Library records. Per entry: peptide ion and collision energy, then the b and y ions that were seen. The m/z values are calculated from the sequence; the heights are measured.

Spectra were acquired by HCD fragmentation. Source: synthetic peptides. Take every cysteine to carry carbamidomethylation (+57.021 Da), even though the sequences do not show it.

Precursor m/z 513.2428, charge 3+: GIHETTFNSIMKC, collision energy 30
- [179.048, 26] [y1]
- [276.138, 7] [y4(2+)]
- [307.143, 45] [y2]
- [308.172, 6] [b3]
- [437.214, 16] [b4]
- [438.184, 100] [y3]
- [494.230, 12] [b9(2+)]
- [538.262, 10] [b5]
- [551.268, 32] [y4]
- [638.300, 35] [y5]
- [639.310, 46] [b6]
- [752.343, 26] [y6]
- [786.378, 18] [b7]
- [900.421, 8] [b8]
- [987.453, 10] [b9]

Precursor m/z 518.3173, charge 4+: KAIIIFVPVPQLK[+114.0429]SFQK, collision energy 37
- [147.113, 12] [y1]
- [200.139, 4] [b2]
- [275.171, 5] [y2]
- [313.223, 12] [b3]
- [422.240, 10] [y3]
- [426.307, 29] [b4]
- [432.751, 2] [y6(2+)]
- [496.780, 2] [y7(2+)]
- [509.272, 18] [y4]
- [539.392, 50] [b5]
- [545.306, 100] [y8(2+)]
- [594.840, 4] [y9(2+)]
- [643.367, 3] [y10(2+)]
- [686.460, 62] [b6]
- [692.901, 2] [y11(2+)]
- [751.410, 17] [y5]
- [785.528, 6] [b7]
- [864.494, 23] [y6]
- [992.552, 8] [y7]
- [1089.605, 53] [y8]
- [1188.674, 2] [y9]

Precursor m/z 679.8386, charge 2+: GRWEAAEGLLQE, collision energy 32
- [148.060, 7] [y1]
- [214.130, 2] [b2]
- [276.119, 27] [y2]
- [389.203, 8] [y3]
- [400.209, 2] [b3]
- [400.688, 2] [b7(2+)]
- [429.199, 10] [b8(2+)]
- [485.741, 8] [b9(2+)]
- [529.252, 7] [b4]
- [542.283, 1] [b10(2+)]
- [600.289, 6] [b5]
- [671.326, 14] [b6]
- [688.351, 1] [y6]
- [800.369, 21] [b7]
- [857.390, 61] [b8]
- [970.474, 100] [b9]
- [1083.558, 54] [b10]
- [1211.617, 3] [b11]

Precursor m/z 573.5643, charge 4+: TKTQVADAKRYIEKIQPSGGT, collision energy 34
- [120.066, 100] [y1]
- [177.087, 24] [y2]
- [230.150, 89] [b2]
- [279.666, 3] [b5(2+)]
- [321.140, 3] [y4]
- [331.198, 18] [b3]
- [418.193, 34] [y5]
- [450.245, 2] [y12(3+)]
- [459.256, 13] [b4]
- [546.252, 3] [y6]
- [550.315, 3] [b10(2+)]
- [558.325, 17] [b5]
- [625.355, 6] [b16(3+)]
- [629.362, 6] [b6]
- [657.706, 3] [b17(3+)]
- [686.716, 4] [b18(3+)]
- [688.036, 6] [y19(3+)]
- [688.388, 36] [b12(2+)]
- [724.731, 14] [b20(3+)]
- [738.912, 3] [y13(2+)]
- [744.389, 20] [b7]
- [752.910, 9] [b13(2+)]
- [774.431, 8] [y14(2+)]
- [787.431, 3] [y8]
- [815.426, 4] [b8]
- [816.957, 10] [b14(2+)]
- [831.944, 9] [y15(2+)]
- [867.463, 18] [y16(2+)]
- [873.499, 5] [b15(2+)]
- [916.997, 12] [y17(2+)]
- [937.528, 5] [b16(2+)]
- [943.521, 5] [b9]
- [981.026, 4] [y18(2+)]

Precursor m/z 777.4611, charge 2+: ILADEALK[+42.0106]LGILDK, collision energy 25
- [147.113, 7] [y1]
- [227.175, 65] [b2]
- [262.140, 23] [y2]
- [298.213, 18] [b3]
- [375.224, 33] [y3]
- [413.239, 12] [b4]
- [488.308, 15] [y4]
- [542.282, 12] [b5]
- [545.329, 61] [y5]
- [571.345, 2] [y10(2+)]
- [613.319, 23] [b6]
- [658.413, 47] [y6]
- [664.377, 12] [y12(2+)]
- [720.919, 11] [y13(2+)]
- [726.403, 12] [b7]
- [828.519, 50] [y7]
- [896.509, 26] [b8]
- [941.603, 45] [y8]
- [1009.593, 17] [b9]
- [1012.640, 44] [y9]
- [1066.614, 16] [b10]
- [1141.683, 22] [y10]
- [1179.698, 11] [b11]
- [1256.710, 42] [y11]
- [1292.782, 4] [b12]
- [1327.747, 100] [y12]
- [1407.809, 2] [b13]
- [1440.831, 7] [y13]

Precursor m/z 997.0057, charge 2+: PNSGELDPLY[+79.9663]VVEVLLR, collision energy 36
- [175.119, 14] [y1]
- [212.103, 34] [b2]
- [288.203, 7] [y2]
- [299.135, 17] [b3]
- [356.156, 5] [b4]
- [401.287, 15] [y3]
- [485.199, 18] [b5]
- [500.355, 18] [y4]
- [598.283, 7] [b6]
- [629.398, 10] [y5]
- [640.854, 13] [y10(2+)]
- [713.310, 17] [b7]
- [728.466, 11] [y6]
- [827.535, 14] [y7]
- [1070.565, 12] [y8]
- [1166.477, 1] [b10]
- [1183.649, 6] [y9]
- [1280.701, 100] [y10]
- [1395.728, 15] [y11]
- [1508.812, 7] [y12]
- [1694.876, 1] [y14]
- [1781.908, 2] [y15]

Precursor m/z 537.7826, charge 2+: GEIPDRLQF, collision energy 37
- [166.086, 8] [y1]
- [187.071, 24] [b2]
- [300.155, 1] [b3]
- [388.208, 10] [y6(2+)]
- [563.330, 10] [y4]
- [668.336, 1] [b6]
- [678.357, 10] [y5]
- [775.410, 100] [y6]
- [888.494, 5] [y7]
- [909.479, 2] [b8]

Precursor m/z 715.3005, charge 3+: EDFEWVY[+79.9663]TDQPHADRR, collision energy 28
- [175.119, 6] [y1]
- [245.077, 16] [b2]
- [331.220, 11] [y2]
- [376.202, 8] [y6(2+)]
- [392.145, 8] [b3]
- [440.231, 21] [y7(2+)]
- [497.744, 2] [y8(2+)]
- [521.188, 2] [b4]
- [548.268, 13] [y9(2+)]
- [669.783, 62] [y10(2+)]
- [719.317, 76] [y11(2+)]
- [751.396, 3] [y6]
- [812.357, 100] [y12(2+)]
- [876.878, 19] [y13(2+)]
- [879.454, 2] [y7]
- [950.412, 14] [y14(2+)]

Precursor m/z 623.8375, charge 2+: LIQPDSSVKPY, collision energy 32
- [182.081, 12] [y1]
- [227.175, 46] [b2]
- [279.134, 100] [y2]
- [355.234, 26] [b3]
- [407.229, 49] [y3]
- [446.724, 11] [y8(2+)]
- [506.297, 7] [y4]
- [593.329, 10] [y5]
- [680.361, 15] [y6]
- [795.388, 10] [y7]
- [892.441, 76] [y8]
- [1020.500, 5] [y9]

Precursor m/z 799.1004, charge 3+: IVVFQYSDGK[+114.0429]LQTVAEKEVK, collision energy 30
- [147.113, 12] [y1]
- [213.160, 100] [b2]
- [246.181, 10] [y2]
- [312.228, 31] [b3]
- [503.319, 11] [y4]
- [572.832, 4] [y10(2+)]
- [587.355, 5] [b5]
- [632.361, 7] [y5]
- [703.398, 26] [y6]
- [722.412, 22] [y12(2+)]
- [779.925, 9] [y13(2+)]
- [802.467, 12] [y7]
- [823.441, 33] [y14(2+)]
- [903.515, 28] [y8]
- [904.973, 57] [y15(2+)]
- [952.477, 5] [b8]
- [969.002, 31] [y16(2+)]
- [1031.573, 23] [y9]
- [1042.537, 57] [y17(2+)]
- [1092.071, 65] [y18(2+)]
- [1141.605, 10] [y19(2+)]
- [1144.657, 22] [y10]
- [1443.817, 9] [y12]

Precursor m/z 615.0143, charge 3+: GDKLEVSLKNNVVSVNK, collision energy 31
- [147.113, 35] [y1]
- [173.056, 8] [b2]
- [261.156, 73] [y2]
- [301.151, 23] [b3]
- [360.224, 15] [y3]
- [414.235, 65] [b4]
- [447.256, 69] [y4]
- [501.291, 27] [y9(2+)]
- [542.803, 12] [b10(2+)]
- [543.277, 38] [b5]
- [546.325, 100] [y5]
- [557.833, 12] [y10(2+)]
- [599.825, 23] [b11(2+)]
- [601.349, 42] [y11(2+)]
- [642.346, 46] [b6]
- [645.393, 27] [y6]
- [649.359, 19] [b12(2+)]
- [650.883, 46] [y12(2+)]
- [698.893, 12] [b13(2+)]
- [715.404, 77] [y13(2+)]
- [729.378, 15] [b7]
- [742.409, 12] [b14(2+)]
- [759.436, 27] [y7]
- [771.946, 65] [y14(2+)]
- [835.994, 8] [y15(2+)]
- [842.462, 23] [b8]
- [873.479, 54] [y8]
- [970.557, 8] [b9]
- [1001.574, 12] [y9]

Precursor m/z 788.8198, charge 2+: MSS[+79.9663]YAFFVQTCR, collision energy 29
- [175.119, 6] [y1]
- [219.080, 6] [b2]
- [335.150, 7] [y2]
- [386.078, 6] [b3]
- [436.197, 18] [y3]
- [479.234, 5] [y7(2+)]
- [564.256, 44] [y4]
- [596.284, 1] [y9(2+)]
- [620.179, 4] [b5]
- [663.324, 53] [y5]
- [810.393, 81] [y6]
- [957.461, 100] [y7]
- [1028.498, 42] [y8]
- [1191.562, 11] [y9]
- [1358.560, 3] [y10]

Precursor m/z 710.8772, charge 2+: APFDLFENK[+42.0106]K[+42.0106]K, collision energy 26
- [147.113, 2] [y1]
- [169.097, 28] [b2]
- [316.166, 16] [b3]
- [431.193, 48] [b4]
- [487.324, 15] [y3]
- [544.277, 34] [b5]
- [601.367, 41] [y4]
- [626.832, 14] [y9(2+)]
- [675.359, 95] [y10(2+)]
- [691.345, 17] [b6]
- [730.409, 52] [y5]
- [820.388, 13] [b7]
- [877.478, 100] [y6]
- [990.562, 36] [y7]
- [1105.589, 40] [y8]
- [1252.657, 44] [y9]

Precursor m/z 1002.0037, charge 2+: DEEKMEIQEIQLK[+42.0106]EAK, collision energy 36
- [147.113, 24] [y1]
- [218.150, 70] [y2]
- [245.077, 93] [b2]
- [347.193, 20] [y3]
- [374.119, 53] [b3]
- [517.298, 100] [y4]
- [630.382, 68] [y5]
- [633.255, 60] [b5]
- [758.441, 48] [y6]
- [762.297, 59] [b6]
- [871.525, 30] [y7]
- [1000.567, 25] [y8]
- [1128.626, 27] [y9]
- [1241.710, 26] [y10]
- [1370.753, 17] [y11]